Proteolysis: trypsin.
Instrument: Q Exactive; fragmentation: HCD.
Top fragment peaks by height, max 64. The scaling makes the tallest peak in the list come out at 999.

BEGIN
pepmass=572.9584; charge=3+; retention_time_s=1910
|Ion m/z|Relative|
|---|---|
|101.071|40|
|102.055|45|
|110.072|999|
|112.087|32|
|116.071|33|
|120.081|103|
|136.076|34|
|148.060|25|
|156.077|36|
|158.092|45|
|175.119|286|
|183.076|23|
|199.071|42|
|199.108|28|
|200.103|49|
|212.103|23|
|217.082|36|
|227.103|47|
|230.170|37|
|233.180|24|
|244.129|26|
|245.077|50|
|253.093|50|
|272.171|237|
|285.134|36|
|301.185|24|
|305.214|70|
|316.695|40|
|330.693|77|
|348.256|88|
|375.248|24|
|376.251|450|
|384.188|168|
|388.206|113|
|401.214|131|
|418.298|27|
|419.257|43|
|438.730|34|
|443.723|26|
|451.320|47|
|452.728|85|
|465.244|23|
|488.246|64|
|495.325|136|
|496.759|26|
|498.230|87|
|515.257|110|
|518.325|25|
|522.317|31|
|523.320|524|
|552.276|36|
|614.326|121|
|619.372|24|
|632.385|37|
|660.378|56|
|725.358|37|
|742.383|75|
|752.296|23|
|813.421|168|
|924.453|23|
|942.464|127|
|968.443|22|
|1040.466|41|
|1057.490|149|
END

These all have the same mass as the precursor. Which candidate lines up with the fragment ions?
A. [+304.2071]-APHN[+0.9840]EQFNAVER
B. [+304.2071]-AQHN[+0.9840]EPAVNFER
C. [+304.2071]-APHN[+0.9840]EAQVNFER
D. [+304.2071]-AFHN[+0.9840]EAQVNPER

Answer: D

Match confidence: near certain
Marked peaks:
101.071: imm. Q
102.055: imm. E
110.072: imm. H
112.087: imm. R-NH3
120.081: imm. F
158.092: y1-NH3
175.119: y1
199.108: internal PE-CO
200.103: internal AQ
212.103: internal NP
217.082: internal N[+0.9840]E-CO
227.103: internal PE
245.077: internal N[+0.9840]E
253.093: internal HN[+0.9840]
285.134: internal FH
305.214: intact tag
330.693: b3²⁺
348.256: a1
376.251: b1
384.188: y3-NH3
388.206: b4²⁺
401.214: y3
443.723: b5-H2O²⁺
452.728: b5²⁺
488.246: b6²⁺
495.325: a2
498.230: y4-NH3
515.257: y4
523.320: b2
552.276: b7²⁺
614.326: y5
632.385: a3
660.378: b3
725.358: y6-NH3
742.383: y6
813.421: y7
924.453: y8-H2O
942.464: y8
1040.466: y9-NH3
1057.490: y9